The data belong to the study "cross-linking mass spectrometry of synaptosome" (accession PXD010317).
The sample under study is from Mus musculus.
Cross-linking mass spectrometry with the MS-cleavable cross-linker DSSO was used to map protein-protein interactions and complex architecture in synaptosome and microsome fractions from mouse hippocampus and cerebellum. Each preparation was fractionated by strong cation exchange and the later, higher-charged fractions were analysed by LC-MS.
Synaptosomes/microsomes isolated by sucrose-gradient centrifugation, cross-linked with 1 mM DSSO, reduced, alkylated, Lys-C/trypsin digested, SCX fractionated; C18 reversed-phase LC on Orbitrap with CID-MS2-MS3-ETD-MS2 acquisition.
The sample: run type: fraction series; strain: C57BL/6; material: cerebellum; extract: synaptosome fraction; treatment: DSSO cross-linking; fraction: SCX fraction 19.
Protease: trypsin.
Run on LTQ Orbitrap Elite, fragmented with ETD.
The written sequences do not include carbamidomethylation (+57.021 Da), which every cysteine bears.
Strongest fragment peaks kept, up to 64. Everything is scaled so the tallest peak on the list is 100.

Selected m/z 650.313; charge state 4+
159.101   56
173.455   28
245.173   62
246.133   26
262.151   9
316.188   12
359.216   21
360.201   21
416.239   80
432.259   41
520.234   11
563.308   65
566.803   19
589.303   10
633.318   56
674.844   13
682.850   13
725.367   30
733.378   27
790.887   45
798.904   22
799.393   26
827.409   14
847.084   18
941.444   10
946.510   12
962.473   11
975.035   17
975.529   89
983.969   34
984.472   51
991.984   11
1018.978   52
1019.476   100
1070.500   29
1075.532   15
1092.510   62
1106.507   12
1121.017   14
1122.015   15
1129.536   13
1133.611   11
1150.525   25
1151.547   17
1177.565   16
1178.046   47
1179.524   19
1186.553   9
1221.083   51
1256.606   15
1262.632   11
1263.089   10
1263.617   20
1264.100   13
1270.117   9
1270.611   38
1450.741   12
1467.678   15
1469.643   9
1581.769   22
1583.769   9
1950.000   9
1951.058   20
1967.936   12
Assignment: ARDCLTPMGMTSENVAERFGISR (very high, 99%)
Molecular formula: C106H176N34O36S3
Cleavages seen: 13 of 22
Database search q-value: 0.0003
Source protein: 3-ketoacyl-CoA thiolase A, peroxisomal (Acaa1a, Q921H8)
Position in protein: 174-196
Protein's organism: Mus musculus
Measured neutral mass: 2597.223 Da
Residues the ladder does not order: A1-R2, T6-G9, S12-E13, N14-R18
Peak labels:
- 1019.476: c9
- 416.239: z4
- 563.308: z5
- 245.173: c2
- 1092.510: c19^2
- 159.101: z1
- 633.318: c5
- 1018.978: c18^2
- 1221.083: c22^2
- 984.472: z18^2 isotope
- 1178.046: z21^2
- 790.887: z14^2
- 432.259: y4
- 983.969: z18^2
- 725.367: z13^2
- 246.133: z2
- 1150.525: c10
- 1581.769: z14+H
- 359.216: z3
- 360.201: c3
- 566.803: z10^2
- 1177.565: c21^2
- 1121.017: c20^2
- 674.844: z12^2
- 1450.741: z13+H
- 1967.936: z18+H
- 520.234: c4
- 1133.611: z10+H
- 262.151: y2